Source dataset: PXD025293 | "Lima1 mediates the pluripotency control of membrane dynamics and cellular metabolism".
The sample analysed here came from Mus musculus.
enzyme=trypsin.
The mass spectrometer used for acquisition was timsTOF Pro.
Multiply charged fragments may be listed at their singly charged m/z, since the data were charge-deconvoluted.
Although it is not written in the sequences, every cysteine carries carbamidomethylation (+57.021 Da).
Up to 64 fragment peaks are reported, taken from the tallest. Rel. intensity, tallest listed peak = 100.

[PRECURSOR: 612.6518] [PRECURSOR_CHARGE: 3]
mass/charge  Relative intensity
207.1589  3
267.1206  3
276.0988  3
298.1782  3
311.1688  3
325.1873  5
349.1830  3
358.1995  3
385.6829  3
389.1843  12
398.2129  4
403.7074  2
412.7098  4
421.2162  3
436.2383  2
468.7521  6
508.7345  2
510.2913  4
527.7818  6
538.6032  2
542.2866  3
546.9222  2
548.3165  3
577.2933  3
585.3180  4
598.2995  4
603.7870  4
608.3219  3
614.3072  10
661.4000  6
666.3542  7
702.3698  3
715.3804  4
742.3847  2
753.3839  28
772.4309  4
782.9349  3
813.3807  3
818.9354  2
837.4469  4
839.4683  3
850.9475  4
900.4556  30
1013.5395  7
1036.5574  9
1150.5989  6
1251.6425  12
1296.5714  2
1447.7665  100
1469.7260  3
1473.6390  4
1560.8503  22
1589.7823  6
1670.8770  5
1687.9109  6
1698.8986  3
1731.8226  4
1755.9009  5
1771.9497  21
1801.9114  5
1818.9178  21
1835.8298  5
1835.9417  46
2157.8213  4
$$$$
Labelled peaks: [(276.0988, "b2"), (298.1782, "internal PVT"), (325.1873, "b3-CH4SO"), (349.1830, "y3"), (389.1843, "b3"), (468.7521, "b8²⁺"), (542.2866, "b9²⁺"), (548.3165, "internal PVTHL"), (577.2933, "b10-NH3²⁺"), (666.3542, "y6"), (715.3804, "y13-H2O²⁺"), (753.3839, "y7"), (900.4556, "y8"), (1013.5395, "y9"), (1150.5989, "y10"), (1251.6425, "y11"), (1447.7665, "y13"), (1560.8503, "y14"), (1835.9417, "prec")]
Putative peptide: M[Oxidation]QLPVTHLFSFGLSSR (confidence 0.99)
Chemical formula: C83H130N22O23S; Theoretical neutral mass: 1834.9400 Da; Matched intensity: 59%; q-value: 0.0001; Protein's organism: Mus musculus; Stretches of unproven order: M1-Q2, P4-V5, F11-L13, S14-R16